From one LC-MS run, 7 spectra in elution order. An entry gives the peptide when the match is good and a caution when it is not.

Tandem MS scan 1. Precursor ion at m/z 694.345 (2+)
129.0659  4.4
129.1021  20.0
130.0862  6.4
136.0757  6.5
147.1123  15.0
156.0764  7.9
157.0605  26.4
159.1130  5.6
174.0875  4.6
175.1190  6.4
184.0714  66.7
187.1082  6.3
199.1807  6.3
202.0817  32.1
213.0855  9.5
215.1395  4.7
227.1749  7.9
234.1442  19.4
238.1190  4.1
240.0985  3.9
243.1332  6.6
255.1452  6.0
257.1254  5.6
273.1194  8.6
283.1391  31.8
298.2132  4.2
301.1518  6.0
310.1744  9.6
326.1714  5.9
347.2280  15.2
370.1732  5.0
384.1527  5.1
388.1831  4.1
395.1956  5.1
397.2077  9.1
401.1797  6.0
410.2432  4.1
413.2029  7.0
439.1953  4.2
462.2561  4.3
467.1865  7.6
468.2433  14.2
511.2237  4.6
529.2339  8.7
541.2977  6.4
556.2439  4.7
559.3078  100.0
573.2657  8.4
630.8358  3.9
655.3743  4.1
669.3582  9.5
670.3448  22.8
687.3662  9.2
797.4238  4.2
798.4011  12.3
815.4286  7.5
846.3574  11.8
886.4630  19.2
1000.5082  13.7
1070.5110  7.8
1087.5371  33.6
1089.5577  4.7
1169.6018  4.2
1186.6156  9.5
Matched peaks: 129.1021 y(1)-H2O; 130.0862 y(1)-NH3; 147.1123 y(1); 159.1130 int SV-CO; 174.0875 a(2); 184.0714 b(2)-H2O; 187.1082 int SV; 202.0817 b(2); 213.0855 int PD; 234.1442 y(2); 257.1254 int QQ; 273.1194 int SNA; 283.1391 b(3)-H2O; 301.1518 b(3); 326.1714 int PDL; 347.2280 y(3); 370.1732 b(4)-H2O; 388.1831 b(4); 401.1797 int SNAQ; 413.2029 int PDLS; 462.2561 y(4); 541.2977 y(5)-H2O; 556.2439 b(6)-NH3; 559.3078 y(5); 573.2657 b(6); 669.3582 y(6)-H2O; 670.3448 y(6)-NH3; 687.3662 y(6); 797.4238 y(7)-H2O; 798.4011 y(7)-NH3; 815.4286 y(7); 886.4630 y(8); 1000.5082 y(9); 1070.5110 y(10)-NH3; 1087.5371 y(10); 1186.6156 y(11)
Possible identities: {"(+57.02)-GSVSNAQQPDLSK": "70%", "other": "30%"}

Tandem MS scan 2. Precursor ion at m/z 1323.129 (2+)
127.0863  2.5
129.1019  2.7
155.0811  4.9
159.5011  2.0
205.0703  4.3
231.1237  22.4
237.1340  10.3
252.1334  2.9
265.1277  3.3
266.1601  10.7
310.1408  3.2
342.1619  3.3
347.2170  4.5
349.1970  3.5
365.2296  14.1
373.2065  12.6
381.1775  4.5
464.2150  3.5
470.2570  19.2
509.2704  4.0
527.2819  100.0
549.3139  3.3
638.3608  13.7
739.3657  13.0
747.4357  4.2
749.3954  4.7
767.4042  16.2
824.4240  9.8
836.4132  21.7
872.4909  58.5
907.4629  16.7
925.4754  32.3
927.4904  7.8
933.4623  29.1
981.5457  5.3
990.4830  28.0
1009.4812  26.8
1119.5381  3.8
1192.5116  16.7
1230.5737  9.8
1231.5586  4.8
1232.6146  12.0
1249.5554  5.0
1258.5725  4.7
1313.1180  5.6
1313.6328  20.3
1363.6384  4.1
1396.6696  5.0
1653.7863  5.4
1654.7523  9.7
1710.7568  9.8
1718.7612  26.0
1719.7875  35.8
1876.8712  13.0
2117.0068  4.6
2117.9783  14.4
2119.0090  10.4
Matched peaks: 127.0863 int PG-CO; 129.1019 y(1)-H2O; 155.0811 int PG; 237.1340 int HV; 252.1334 int GPP; 266.1601 b(2); 310.1408 int PPD; 347.2170 b(3)-H2O; 365.2296 b(3); 373.2065 y(3); 381.1775 int EGPP; 464.2150 int PPPDG; 470.2570 y(4); 509.2704 y(5)-H2O; 527.2819 y(5); 549.3139 b(5)-H2O; 638.3608 b(6); 739.3657 y(7); 749.3954 b(7)-H2O; 767.4042 b(7); 824.4240 b(8); 836.4132 y(8); 907.4629 b(9)-H2O; 925.4754 b(9); 933.4623 y(9); 990.4830 y(10); 1119.5381 y(11); 1230.5737 y(12)-NH3; 1249.5554 y(25)-NH3^2; 1313.1180 precursor-H2O^2; 1313.6328 precursor-NH3^2; 1396.6696 b(14); 1653.7863 b(16); 1718.7612 y(17); 1876.8712 y(19); 2117.0068 b(21)
Possible identities: {"KHVTTAEGTPGTTDQEGPPPDGPPEK as its M+2 isotope": "70%", "KHVTTAEGTPGTTDQ(+0.98)EGPPPDGPPEK as its M+1 isotope": "25%"}
Protein's organism: Homo sapiens

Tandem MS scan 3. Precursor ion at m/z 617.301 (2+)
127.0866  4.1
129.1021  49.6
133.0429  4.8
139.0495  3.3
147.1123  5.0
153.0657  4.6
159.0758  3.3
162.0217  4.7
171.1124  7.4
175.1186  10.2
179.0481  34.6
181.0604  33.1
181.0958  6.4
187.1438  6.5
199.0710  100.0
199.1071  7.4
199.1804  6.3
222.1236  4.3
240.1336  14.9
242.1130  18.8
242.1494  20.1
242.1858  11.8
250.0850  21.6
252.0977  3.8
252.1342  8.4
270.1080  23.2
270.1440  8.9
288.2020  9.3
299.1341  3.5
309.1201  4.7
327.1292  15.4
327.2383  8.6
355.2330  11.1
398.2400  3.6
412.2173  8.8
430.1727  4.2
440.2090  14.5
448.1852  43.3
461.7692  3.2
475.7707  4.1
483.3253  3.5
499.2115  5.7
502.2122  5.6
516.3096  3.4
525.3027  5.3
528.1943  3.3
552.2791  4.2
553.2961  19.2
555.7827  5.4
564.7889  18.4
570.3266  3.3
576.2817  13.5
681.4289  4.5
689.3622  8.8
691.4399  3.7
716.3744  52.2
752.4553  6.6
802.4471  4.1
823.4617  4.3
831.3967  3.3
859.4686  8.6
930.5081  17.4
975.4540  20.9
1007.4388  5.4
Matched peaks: 175.1186 y(1); 240.1336 b(2)-H2O; 288.2020 y(2); 499.2115 b(5)-H2O; 552.2791 y(10)^2; 716.3744 y(6); 831.3967 y(7); 975.4540 y(9)
Possible identities: {"EKGSDPAMELR as its M+1 isotope": "99%"}
Chemical formula: C50H85N15O19S
Calculated mass: 1231.5867 Da
Protein's organism: Homo sapiens

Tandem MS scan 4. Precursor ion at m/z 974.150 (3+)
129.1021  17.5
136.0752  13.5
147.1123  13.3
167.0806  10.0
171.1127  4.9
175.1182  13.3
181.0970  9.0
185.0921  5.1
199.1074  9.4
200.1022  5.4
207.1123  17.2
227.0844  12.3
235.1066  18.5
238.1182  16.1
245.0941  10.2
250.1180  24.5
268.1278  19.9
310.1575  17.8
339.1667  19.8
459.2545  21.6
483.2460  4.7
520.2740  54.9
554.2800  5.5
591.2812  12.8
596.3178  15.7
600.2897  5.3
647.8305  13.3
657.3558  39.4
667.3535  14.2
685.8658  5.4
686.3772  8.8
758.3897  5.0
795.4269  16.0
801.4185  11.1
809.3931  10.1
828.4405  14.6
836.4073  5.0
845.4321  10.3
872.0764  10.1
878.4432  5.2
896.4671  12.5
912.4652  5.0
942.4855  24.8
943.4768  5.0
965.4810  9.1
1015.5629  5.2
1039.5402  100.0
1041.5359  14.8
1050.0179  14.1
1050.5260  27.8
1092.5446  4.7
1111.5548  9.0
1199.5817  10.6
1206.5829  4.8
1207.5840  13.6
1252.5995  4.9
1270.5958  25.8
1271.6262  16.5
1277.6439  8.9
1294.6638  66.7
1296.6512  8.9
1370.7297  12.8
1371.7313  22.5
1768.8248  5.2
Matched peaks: 129.1021 y(1)-H2O; 147.1123 y(1); 167.0806 int PS-H2O; 171.1127 int PT-CO; 181.0970 int PT-H2O; 185.0921 int PS; 199.1074 int PT; 200.1022 int AQ; 459.2545 y(5); 483.2460 b(7)-H2O^2; 520.2740 y(11)^2; 591.2812 b(9)-H2O^2; 596.3178 b(3); 600.2897 b(9)^2; 647.8305 y(14)^2; 657.3558 y(7); 667.3535 b(4); 758.3897 y(8); 795.4269 b(5); 845.4321 y(9); 878.4432 b(6)-H2O; 896.4671 b(6); 942.4855 y(10); 965.4810 b(7)-H2O; 1039.5402 y(11); 1199.5817 b(9); 1252.5995 b(10)-H2O; 1270.5958 b(10); 1271.6262 b(24)-NH3^2; 1277.6439 y(14)-NH3; 1294.6638 y(14)
Possible identities: {"LQK(+226.08)AQTSTDAPTSAPSAPPSTPTPSAGK": "85%", "other": "15%"}
Chemical formula: C124H202N34O45S
Calculated mass: 2919.4284 Da
Protein's organism: Homo sapiens

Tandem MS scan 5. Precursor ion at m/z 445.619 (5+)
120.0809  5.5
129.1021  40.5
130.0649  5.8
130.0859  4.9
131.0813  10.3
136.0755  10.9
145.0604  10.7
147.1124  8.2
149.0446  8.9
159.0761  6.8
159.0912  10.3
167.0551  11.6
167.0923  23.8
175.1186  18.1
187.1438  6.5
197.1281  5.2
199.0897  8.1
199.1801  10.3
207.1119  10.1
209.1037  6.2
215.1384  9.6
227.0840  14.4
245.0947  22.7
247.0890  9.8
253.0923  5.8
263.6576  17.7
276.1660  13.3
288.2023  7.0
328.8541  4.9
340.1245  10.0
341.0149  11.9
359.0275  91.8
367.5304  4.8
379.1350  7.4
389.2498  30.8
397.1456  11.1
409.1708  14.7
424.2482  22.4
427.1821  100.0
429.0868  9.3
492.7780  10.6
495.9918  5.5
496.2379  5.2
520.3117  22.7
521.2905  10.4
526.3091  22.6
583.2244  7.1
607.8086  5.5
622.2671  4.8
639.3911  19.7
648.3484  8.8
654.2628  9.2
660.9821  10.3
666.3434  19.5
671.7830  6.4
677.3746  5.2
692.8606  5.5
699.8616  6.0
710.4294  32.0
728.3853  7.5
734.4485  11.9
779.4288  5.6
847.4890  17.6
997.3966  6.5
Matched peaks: 145.0604 b(2); 159.0912 immonium W; 175.1186 y(1); 263.6576 y(4)^2; 276.1660 y(2); 328.8541 y(8)^3; 379.1350 int SDH(+57.02)-H2O; 389.2498 y(3); 397.1456 int SDH(+57.02); 424.2482 y(7)^2; 492.7780 y(8)^2; 526.3091 y(4); 583.2244 int SDH(+57.02)W; 607.8086 y(10)^2; 639.3911 y(5); 660.9821 y(16)^3; 699.8616 y(12)^2; 710.4294 y(6); 847.4890 y(7)
Possible identities: {"SGVSDH(+57.02)WALDDHHALHLTR": "35%", "(+57.02)-SGVSDHWALDDHHALHLTR": "25%", "SGVSDHWALDDH(+57.02)HALHLTR": "5%", "other": "35%"}

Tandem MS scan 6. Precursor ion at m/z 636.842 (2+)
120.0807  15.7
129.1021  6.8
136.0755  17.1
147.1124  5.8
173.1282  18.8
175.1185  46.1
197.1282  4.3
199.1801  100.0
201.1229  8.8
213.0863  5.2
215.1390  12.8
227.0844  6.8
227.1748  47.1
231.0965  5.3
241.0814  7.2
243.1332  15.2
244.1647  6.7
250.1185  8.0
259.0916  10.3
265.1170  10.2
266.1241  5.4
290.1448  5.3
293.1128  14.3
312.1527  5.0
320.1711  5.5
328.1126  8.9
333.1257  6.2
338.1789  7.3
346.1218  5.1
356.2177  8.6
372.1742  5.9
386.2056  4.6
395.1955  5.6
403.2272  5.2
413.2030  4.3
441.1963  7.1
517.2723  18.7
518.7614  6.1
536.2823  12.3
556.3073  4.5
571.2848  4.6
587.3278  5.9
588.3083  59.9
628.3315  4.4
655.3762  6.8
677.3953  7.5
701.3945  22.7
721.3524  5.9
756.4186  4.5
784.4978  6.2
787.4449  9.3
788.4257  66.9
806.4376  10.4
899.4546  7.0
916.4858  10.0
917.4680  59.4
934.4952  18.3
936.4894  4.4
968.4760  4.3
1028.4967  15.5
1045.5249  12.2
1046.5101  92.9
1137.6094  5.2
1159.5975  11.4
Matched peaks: 173.1282 int SI-CO; 175.1185 y(1); 199.1801 a(2); 201.1229 int SI; 215.1390 int LE-CO; 227.1748 b(2); 231.0965 int EE-CO; 241.0814 int EE-H2O; 243.1332 int LE; 259.0916 int EE; 290.1448 y(2); 328.1126 int EES-H2O; 346.1218 int EES; 356.2177 b(3); 372.1742 int LEE; 386.2056 y(3)-NH3; 403.2272 y(3); 517.2723 y(4); 571.2848 y(5)-NH3; 588.3083 y(5); 628.3315 precursor-NH3^2; 701.3945 y(6); 756.4186 b(7); 788.4257 y(7); 899.4546 y(8)-H2O; 917.4680 y(8); 1028.4967 y(9)-H2O; 1046.5101 y(9); 1159.5975 y(10)
Possible identities: {"LLEESIANLN(+0.98)R": "99%"}
Chemical formula: C54H93N15O20
Calculated mass: 1271.6721 Da
Protein's organism: Homo sapiens

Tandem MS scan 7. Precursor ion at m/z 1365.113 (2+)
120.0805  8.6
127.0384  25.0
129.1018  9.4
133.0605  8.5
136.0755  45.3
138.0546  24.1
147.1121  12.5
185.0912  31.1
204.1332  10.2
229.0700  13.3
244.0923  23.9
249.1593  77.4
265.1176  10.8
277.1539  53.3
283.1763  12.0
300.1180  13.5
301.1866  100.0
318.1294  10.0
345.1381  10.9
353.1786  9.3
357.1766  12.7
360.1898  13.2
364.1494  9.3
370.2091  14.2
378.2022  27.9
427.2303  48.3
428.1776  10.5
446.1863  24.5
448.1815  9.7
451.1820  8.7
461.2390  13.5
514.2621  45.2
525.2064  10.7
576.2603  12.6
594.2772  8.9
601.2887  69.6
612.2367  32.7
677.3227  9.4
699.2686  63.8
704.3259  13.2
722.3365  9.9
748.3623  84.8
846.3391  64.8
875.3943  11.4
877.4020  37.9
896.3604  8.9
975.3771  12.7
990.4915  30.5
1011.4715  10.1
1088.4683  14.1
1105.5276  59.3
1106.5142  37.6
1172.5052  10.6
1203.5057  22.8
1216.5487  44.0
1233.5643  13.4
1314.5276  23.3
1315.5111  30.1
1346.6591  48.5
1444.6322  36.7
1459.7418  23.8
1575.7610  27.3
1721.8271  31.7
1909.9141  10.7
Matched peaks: 120.0805 immonium F; 129.1018 y(1)-H2O; 136.0755 immonium Y; 147.1121 y(1); 204.1332 y(2); 244.0923 int DQ; 249.1593 a(2); 265.1176 int YT; 277.1539 b(2); 283.1763 y(3)-H2O; 300.1180 int TTD-H2O; 301.1866 y(3); 318.1294 int TTD; 345.1381 int TDQ; 357.1766 int LQD; 360.1898 b(3)-H2O; 364.1494 int TFD; 370.2091 y(4)-H3PO4; 378.2022 b(3); 427.2303 y(5)-H3PO4; 446.1863 int TTDQ; 451.1820 int STFD; 461.2390 b(4)-H2O; 514.2621 y(6)-H3PO4; 525.2064 y(5); 576.2603 b(5)-H2O; 594.2772 b(5); 601.2887 y(7)-H3PO4; 612.2367 y(6); 699.2686 y(7); 704.3259 b(6)-H2O; 722.3365 b(6); 748.3623 y(8)-H3PO4; 846.3391 y(8); 877.4020 y(9)-H3PO4; 975.3771 y(9); 990.4915 y(10)-H3PO4; 1088.4683 y(10); 1105.5276 y(11)-H3PO4; 1172.5052 b(10); 1203.5057 y(11); 1233.5643 y(12)-H3PO4; 1314.5276 y(12)-NH3; 1346.6591 y(13)-H3PO4; 1444.6322 y(13); 1459.7418 y(14)-H3PO4; 1721.8271 y(16)-H3PO4; 1909.9141 y(18)-H3PO4
Possible identities: {"LYTTDQSTFDILQDLEFSSGS(+79.97)PGK": "99%"}
Chemical formula: C117H178N27O46P
Calculated mass: 2728.2157 Da
Protein's organism: Homo sapiens

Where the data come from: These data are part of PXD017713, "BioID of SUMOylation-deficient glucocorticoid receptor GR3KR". Material from Homo sapiens was analysed. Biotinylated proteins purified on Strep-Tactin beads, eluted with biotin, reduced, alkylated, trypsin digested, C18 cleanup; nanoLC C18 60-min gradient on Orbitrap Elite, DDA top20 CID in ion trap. The sample: strain: Flp-In 293 T-REx; material: cells; genotype: BirA*-GR3KR SUMOylation-deficient glucocorticoid receptor (K277,293,703R), tetracycline-inducible; treatment: dexamethasone; time: 6 h; extract: Strep-Tactin biotin pull-down. Enzyme used for proteolysis: trypsin. Instrument used: LTQ Orbitrap Elite. Fragmentation used: HCD.